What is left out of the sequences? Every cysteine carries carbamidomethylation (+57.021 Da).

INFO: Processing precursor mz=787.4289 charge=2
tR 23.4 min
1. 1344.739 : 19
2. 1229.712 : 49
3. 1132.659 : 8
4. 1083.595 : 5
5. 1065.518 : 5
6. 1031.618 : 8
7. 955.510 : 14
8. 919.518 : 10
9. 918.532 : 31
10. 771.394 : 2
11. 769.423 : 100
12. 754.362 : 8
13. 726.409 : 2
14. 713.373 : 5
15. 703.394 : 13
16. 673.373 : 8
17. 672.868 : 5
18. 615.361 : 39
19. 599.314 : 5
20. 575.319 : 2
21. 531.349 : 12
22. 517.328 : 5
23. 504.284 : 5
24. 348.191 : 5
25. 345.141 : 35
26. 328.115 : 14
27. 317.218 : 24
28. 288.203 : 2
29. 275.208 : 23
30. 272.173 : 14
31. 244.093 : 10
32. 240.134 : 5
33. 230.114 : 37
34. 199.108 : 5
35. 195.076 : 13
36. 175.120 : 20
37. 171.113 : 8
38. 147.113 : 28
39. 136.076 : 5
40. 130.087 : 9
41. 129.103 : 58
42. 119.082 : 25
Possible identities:
  TQDPTLSKADLEKK [secure, 99%]
Molecular formula: C67H116N18O25
Calculated monoisotopic mass: 1572.8359 Da
Precursor error: +4.7 ppm
Matched intensity: 58%
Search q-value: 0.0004
Protein: Heat shock protein (LMXM_18_1370, E9ARS1)
Neutral mass: 1572.843 Da
Ion assignments: 129.103 is y1-18, 130.087 is y1-17, 147.113 is y1, 171.113 is internal-PT-28, 199.108 is internal-PT, 230.114 is b2, 244.093 is internal-QD, 275.208 is y2, 328.115 is b3-17, 345.141 is b3, 615.361 is y11^2+, 672.868 is y12^2+, 673.373 is y12^2+ isotope, 703.394 is y6, 918.532 is y8, 1031.618 is y9, 1132.659 is y10, 1229.712 is y11, 1344.739 is y12

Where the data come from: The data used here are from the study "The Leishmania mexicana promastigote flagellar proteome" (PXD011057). The biological source of the sample is Leishmania mexicana MHOM/GT/2001/U1103. The sample: run type: fraction series; time: promastigote stage; material: deflagellated cell bodies; extract: detergent-soluble (1% octylglucoside supernatant); fraction: gel slice 3. Cleavage enzyme: trypsin. Instrument = Q Exactive.